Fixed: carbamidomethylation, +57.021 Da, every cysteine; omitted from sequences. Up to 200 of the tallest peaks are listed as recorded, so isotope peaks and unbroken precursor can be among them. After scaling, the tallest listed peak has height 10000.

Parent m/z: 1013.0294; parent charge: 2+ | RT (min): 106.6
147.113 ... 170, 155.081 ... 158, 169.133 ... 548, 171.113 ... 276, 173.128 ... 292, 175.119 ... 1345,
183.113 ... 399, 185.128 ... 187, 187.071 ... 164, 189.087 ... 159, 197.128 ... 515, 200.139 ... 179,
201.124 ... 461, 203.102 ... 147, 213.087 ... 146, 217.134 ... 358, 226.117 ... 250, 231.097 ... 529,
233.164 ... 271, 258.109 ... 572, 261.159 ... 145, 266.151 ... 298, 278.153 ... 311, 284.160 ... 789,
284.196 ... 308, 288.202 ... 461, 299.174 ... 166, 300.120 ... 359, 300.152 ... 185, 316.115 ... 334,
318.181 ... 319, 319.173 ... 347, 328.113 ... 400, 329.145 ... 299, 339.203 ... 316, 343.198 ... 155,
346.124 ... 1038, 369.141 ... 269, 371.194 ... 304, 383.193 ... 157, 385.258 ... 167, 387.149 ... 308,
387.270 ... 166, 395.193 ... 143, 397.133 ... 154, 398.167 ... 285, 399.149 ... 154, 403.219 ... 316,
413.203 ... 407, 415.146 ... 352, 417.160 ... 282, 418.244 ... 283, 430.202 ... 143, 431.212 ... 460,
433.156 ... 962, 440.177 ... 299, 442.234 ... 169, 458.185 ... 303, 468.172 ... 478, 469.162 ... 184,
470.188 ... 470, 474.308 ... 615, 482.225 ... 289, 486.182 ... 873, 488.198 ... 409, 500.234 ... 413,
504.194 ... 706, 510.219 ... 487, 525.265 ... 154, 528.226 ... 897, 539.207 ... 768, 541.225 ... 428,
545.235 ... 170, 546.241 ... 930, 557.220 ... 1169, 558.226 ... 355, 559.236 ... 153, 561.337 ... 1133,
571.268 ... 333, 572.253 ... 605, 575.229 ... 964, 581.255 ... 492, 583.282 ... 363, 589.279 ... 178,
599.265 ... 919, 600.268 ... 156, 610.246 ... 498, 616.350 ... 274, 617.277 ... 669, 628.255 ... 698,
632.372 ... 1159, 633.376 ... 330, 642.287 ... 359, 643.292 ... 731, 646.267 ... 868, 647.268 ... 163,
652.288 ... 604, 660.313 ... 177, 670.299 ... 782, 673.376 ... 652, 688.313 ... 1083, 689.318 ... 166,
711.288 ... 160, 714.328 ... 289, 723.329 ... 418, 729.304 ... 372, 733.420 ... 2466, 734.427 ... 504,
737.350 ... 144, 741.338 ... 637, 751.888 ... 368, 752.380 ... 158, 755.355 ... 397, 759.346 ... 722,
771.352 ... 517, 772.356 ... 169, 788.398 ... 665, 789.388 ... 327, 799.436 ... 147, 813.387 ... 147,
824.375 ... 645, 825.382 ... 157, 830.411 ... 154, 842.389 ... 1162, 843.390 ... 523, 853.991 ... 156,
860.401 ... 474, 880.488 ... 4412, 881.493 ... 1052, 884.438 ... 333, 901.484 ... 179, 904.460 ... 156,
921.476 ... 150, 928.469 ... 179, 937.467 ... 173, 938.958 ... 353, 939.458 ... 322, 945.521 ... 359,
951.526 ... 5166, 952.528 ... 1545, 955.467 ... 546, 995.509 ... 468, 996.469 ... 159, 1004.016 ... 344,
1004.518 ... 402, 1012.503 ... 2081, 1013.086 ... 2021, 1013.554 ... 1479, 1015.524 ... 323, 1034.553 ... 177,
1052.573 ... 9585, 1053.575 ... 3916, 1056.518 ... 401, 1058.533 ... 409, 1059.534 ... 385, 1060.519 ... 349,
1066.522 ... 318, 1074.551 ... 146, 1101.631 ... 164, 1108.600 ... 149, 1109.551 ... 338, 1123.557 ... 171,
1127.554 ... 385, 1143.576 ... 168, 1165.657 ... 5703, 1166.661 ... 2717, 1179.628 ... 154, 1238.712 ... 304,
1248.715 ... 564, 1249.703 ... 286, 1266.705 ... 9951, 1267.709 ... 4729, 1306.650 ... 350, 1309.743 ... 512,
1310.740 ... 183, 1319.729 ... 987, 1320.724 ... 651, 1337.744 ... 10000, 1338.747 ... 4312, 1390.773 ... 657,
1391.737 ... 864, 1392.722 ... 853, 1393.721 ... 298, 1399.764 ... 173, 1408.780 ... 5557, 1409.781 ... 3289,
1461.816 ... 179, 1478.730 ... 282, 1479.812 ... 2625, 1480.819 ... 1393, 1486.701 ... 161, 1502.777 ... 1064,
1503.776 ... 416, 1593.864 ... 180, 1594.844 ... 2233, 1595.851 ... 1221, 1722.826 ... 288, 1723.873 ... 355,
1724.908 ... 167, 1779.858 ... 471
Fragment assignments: a2 173.128; y1 175.119; b2-H2O 183.113; internal DA 187.071; internal ST 189.087; b2 201.124; internal TE-CO 203.102; internal TE-H2O 213.087; internal TE 231.097; internal DAA 258.109; b3-H2O 284.160; y2 288.202; internal EDA 316.115; internal TED-H2O 328.113; internal DAAA 329.145; internal TED 346.124; internal EDAA 387.149; y3 387.270; a4 403.219; b4-H2O 413.203; internal TEDA 417.160; b4 431.212; internal STED 433.156; y4 474.308; b5-H2O 528.226; b5 546.241; y5 561.337; a6 589.279; b6-H2O 599.265; b6-H2O isotope 600.268; b6 617.277; y6 632.372; y6 isotope 633.376; b7-H2O 670.299; b7 688.313; b7 isotope 689.318; y7 733.420; y7 isotope 734.427; b8-H2O 741.338; b8 759.346; b9-H2O 842.389; b9-H2O isotope 843.390; b9 860.401; y8 880.488; y8 isotope 881.493; y18-NH3^2 904.460; y9 951.526; y9 isotope 952.528; b10-H2O 955.467; prec-H2O^2 1004.016; prec-H2O^2 isotope 1004.518; y10 1052.573; y10 isotope 1053.575; b11-H2O 1056.518; b12-H2O 1127.554; y11 1165.657; y11 isotope 1166.661; y12 1266.705; y12 isotope 1267.709; y13-H2O 1319.729; y13-H2O isotope 1320.724; y13 1337.744; y13 isotope 1338.747; y14-H2O 1390.773; y14 1408.780; y14 isotope 1409.781; y15-H2O 1461.816; y15 1479.812; y15 isotope 1480.819; y16 1594.844; y16 isotope 1595.851; y17 1723.873
Peptide call: LSTEDAAATLTAFTASSVLR [99%]
PTMs: none | Theoretical neutral mass: 2024.0426 Da | Explained intensity: 69% | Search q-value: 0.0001 | From protein: Anhydro-N-acetylmuramic acid kinase (anmK, A0ABX6EDS7) | Order not shown by the fragments: L1-S2

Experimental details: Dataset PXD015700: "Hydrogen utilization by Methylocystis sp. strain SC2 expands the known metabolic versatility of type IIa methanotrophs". Species of origin: Methylocystis hydrogenophila. Experimental condition: strain: SC2; material: cells. The peptides come from proteins digested with trypsin. Instrument: Q Exactive.